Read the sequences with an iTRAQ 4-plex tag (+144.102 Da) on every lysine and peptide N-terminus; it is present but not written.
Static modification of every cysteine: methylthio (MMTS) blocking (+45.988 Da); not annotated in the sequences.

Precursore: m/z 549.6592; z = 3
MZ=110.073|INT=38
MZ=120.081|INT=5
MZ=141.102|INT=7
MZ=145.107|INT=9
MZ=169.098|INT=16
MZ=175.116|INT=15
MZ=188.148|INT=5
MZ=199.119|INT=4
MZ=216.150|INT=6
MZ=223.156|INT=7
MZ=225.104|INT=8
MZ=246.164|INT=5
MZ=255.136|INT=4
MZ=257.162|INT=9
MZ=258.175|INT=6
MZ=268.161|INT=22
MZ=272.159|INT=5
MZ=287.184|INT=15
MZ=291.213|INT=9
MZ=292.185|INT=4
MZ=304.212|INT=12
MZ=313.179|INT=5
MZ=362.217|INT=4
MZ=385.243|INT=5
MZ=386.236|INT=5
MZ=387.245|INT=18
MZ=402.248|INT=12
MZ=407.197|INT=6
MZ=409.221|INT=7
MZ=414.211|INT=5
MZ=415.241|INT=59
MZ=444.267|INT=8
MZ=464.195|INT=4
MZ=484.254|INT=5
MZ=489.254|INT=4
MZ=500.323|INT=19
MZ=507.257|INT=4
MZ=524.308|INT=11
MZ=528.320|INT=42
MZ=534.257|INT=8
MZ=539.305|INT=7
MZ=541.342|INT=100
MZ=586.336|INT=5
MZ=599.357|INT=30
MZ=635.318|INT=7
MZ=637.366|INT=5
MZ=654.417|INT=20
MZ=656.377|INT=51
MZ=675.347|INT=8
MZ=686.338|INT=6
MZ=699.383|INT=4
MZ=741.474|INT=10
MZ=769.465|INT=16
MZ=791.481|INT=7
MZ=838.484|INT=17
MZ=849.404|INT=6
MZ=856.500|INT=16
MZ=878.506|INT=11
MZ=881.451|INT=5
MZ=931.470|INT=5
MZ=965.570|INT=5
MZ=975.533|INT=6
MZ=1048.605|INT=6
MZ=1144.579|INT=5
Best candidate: AAQLAGLSHIPAVVR (confidence 0.99)
Mods: only the fixed ones
Chemical formula: C71[13C]3H127N22[15N]O19
Matched intensity: 69%
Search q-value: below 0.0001
Protein match: ParB/RepB/Spo0J family partition protein (DN052_12280, A0A2W1K0T1)
Measured neutral mass: 1645.956 Da
Order taken from the database: P11-V14
Ions assigned:
| m/z | ion |
|---|---|
| 175.116 | y1 |
| 541.342 | y5 |
| 654.417 | y6 |
| 791.481 | y7 |
| 878.506 | y8 |
| 1048.605 | y10 |
| 216.150 | b1 |
| 287.184 | b2 |
| 415.241 | b3 |
| 528.320 | b4 |
| 599.357 | b5 |
| 656.377 | b6 |
| 769.465 | b7 |
| 856.500 | b8 |
| 257.162 | y2-NH3 |
| 524.308 | y5-NH3 |
| 838.484 | b8-H2O |
| 975.533 | b9-H2O |
| 188.148 | a1 |
| 387.245 | a3 |
| 500.323 | a4 |
| 268.161 | internal PAV |
| 110.073 | H immonium |
| 145.107 | intact tag |

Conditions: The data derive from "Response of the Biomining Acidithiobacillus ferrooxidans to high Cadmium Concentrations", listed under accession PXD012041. Organism: Acidithiobacillus ferrooxidans ATCC 53993. Conditions of this sample: strain: ATCC 53993; material: cells; itraq mix: control (114), adapted to 100 mM CdSO4 (115), 60 min shock in 75 mM CdSO4 (116). The protease used was trypsin. The mass spectrometer used for acquisition was TripleTOF 5600.